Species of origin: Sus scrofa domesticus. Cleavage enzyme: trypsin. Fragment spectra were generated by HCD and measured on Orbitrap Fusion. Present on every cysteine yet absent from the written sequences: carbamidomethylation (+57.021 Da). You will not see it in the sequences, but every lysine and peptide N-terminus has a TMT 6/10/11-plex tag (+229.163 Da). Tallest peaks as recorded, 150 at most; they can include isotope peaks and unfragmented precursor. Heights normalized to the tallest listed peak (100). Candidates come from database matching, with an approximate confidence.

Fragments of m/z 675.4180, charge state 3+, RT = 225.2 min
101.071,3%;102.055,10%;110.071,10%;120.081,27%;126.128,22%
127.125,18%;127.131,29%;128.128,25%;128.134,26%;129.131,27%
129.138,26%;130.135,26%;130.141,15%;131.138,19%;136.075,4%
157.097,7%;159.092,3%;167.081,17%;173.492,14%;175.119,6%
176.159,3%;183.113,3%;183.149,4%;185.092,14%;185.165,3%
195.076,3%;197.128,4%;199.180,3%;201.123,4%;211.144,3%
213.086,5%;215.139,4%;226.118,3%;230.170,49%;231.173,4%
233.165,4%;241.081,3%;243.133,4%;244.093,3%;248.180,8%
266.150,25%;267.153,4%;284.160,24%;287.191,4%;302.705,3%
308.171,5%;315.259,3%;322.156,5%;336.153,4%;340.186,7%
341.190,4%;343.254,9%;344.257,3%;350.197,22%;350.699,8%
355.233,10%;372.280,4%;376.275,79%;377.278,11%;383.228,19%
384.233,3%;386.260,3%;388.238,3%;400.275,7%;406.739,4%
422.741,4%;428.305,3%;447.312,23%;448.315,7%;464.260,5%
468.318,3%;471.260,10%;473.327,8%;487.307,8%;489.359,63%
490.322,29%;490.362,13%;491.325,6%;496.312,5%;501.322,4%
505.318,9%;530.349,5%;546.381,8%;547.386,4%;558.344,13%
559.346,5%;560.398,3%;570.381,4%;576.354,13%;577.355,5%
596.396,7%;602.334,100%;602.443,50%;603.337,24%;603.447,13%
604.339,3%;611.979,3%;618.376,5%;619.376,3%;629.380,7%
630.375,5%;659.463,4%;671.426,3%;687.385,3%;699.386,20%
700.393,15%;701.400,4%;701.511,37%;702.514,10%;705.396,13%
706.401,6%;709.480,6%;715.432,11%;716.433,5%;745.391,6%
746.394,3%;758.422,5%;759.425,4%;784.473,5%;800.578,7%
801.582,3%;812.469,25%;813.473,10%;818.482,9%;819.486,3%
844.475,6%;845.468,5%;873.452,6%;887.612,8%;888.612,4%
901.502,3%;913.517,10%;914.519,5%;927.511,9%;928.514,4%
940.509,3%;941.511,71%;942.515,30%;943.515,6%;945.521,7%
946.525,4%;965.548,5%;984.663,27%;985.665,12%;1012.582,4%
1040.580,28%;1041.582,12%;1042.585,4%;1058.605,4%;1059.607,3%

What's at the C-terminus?
K = lysine.

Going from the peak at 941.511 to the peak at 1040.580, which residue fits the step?
The gap comes to 99.069. The residue that fits is valine (V), residue mass 99.068.

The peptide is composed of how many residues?
15 amino acid residues.

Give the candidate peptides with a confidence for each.
GISDPLEVPSVVIIK
Confidence: secure, 99%
Alternatives: none

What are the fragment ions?
imm(E) 102.06, reporter 126.13, reporter 127.13, reporter 127.13, reporter 128.13, reporter 128.13, reporter 129.13, reporter 129.14, reporter 130.14, reporter 130.14, reporter 131.14, internal PS-CO 157.10, internal PS-H2O 167.08, internal IS-H2O 183.11, internal PL-CO 183.15, internal PS 185.09, internal VP 197.13, internal IS 201.12, internal PL 211.14, internal DP 213.09, internal LE-CO 215.14, cleaved tag 230.17, cleaved tag 13C 231.17, internal LE 243.13, internal VPS-H2O 266.15, internal VPS-H2O 13C 267.15, internal VPS 284.16, b1 287.19, internal PLE 340.19, internal PLE 13C 341.19, a2 372.28, y1 376.28, y1 13C 377.28, internal VPSV 383.23, internal VPSV 13C 384.23, b2 400.28, b3 487.31, y2 489.36, y2 13C 490.36, internal PSVVI 496.31, b4 602.33, y3 602.44, b4 13C 603.34, y3 13C 603.45, b4 13C2 604.34, b5 699.39, b5 13C 700.39, b5 13C2 701.40, y4 701.51, y4 13C 702.51, a6 784.47, y5 800.58, y5 13C 801.58, b6 812.47, b6 13C 813.47, y6 887.61, y6 13C 888.61, a7 913.52, a7 13C 914.52, b7 941.51, b7 13C 942.52, b7 13C2 943.52, y7 984.66, y7 13C 985.67, a8 1012.58, b8 1040.58, b8 13C 1041.58, b8 13C2 1042.59

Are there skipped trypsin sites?
Missed sites: 0.

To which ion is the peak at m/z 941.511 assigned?
m/z: 941.511 | Ion: b7 | Description: the first 7 residues (GISDPLE), charge 1+

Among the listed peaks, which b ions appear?
b1, b2, b3, b4, b5, b6, b7 and b8.

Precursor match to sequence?
The theoretical m/z is 675.4184, which gives an error of -0.6 ppm.